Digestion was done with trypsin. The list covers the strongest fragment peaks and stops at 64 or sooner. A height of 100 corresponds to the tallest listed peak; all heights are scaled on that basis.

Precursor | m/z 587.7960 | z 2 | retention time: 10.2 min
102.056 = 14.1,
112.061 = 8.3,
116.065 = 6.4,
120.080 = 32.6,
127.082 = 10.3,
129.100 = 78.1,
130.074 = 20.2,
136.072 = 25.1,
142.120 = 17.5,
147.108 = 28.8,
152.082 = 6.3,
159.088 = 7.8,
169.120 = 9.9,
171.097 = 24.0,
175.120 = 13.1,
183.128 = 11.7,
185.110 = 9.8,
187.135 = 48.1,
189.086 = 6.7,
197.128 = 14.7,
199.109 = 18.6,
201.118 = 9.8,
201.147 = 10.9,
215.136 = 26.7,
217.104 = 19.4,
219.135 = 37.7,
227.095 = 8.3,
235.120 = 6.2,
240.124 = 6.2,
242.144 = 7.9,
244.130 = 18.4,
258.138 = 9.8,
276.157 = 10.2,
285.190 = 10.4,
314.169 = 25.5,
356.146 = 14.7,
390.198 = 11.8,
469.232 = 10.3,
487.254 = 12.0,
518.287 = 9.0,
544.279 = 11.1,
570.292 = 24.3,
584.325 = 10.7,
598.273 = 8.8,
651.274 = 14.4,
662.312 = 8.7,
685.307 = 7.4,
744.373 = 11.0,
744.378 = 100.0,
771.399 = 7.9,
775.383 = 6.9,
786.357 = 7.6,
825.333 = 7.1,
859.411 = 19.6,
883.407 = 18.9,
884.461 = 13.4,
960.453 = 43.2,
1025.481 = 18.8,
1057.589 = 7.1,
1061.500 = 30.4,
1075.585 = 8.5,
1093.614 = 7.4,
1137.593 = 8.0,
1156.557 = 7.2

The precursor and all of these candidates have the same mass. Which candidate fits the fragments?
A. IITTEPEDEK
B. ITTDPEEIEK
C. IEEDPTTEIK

ITTDPEEIEK, choice B. Match counts for b and y ions: 2 for A, 8 for B and 3 for C.

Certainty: near certain, 99%
Fragment ions:
m/z 102.056: imm. E
m/z 197.128: b2-H2O
m/z 215.136: b2
m/z 276.157: y2
m/z 356.146: int. PEE
m/z 469.232: int. PEEI
m/z 518.287: y4
m/z 598.273: int. PEEIE
m/z 744.378: y6
m/z 786.357: b7
m/z 859.411: y7
m/z 960.453: y8
m/z 1061.500: y9